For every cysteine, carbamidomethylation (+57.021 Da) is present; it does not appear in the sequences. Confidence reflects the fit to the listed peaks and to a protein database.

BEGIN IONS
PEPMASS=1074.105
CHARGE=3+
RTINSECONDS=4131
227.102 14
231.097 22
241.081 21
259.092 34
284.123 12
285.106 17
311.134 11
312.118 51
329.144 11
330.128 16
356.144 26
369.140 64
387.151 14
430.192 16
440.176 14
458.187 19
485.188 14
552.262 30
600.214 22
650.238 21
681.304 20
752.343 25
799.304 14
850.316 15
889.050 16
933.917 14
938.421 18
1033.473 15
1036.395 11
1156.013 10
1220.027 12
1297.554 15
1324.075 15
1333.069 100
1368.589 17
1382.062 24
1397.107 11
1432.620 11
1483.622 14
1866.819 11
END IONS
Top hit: EEAGAPEEEDAQGPTKADTEEWAEGGGHS[+79.9663]R
Certainty: 90%
Formula: C128H191N38O58P; Theoretical neutral mass: 3219.2902 Da; Intensity explained: 89%; Backbone bonds with an ion: 7 of 29; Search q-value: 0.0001; Precursor neutral mass: 3219.293 Da; Order not fixed by the main ion series: P6-E21, A23-E24, G25-R30
Peaks accounted for:
227.10	PE internal
231.10	a2+
241.08	b2-H2O+
259.09	b2+
312.12	b3-H2O+
329.14	EAGA internal
330.13	b3+
356.14	PEE internal
369.14	b4-H2O+
387.15	b4+
430.19	a5+
440.18	b5-H2O+
458.19	b5+
485.19	PEEE internal
552.26	y6-H3PO4+
600.21	PEEED internal
650.24	y6+
681.30	y7-H3PO4+
752.34	y8-H3PO4+
850.32	y8+
933.92	y18-H3PO4++
938.42	y9-H3PO4+
1033.47	y20-H3PO4++
1036.40	y9+
1220.03	y23-H3PO4++
1297.55	y12-H3PO4+
1333.07	y25-H3PO4++
1368.59	y26-H3PO4++
1382.06	y25++
1397.11	y27-H3PO4++
1432.62	y28-H3PO4++
1483.62	y14-H3PO4+
1866.82	y18-H3PO4+

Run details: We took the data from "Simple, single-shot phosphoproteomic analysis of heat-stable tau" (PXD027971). Species in the dataset: Macaca mulatta and Rattus norvegicus. The proteins were cleaved with trypsin. The instrument was Q Exactive.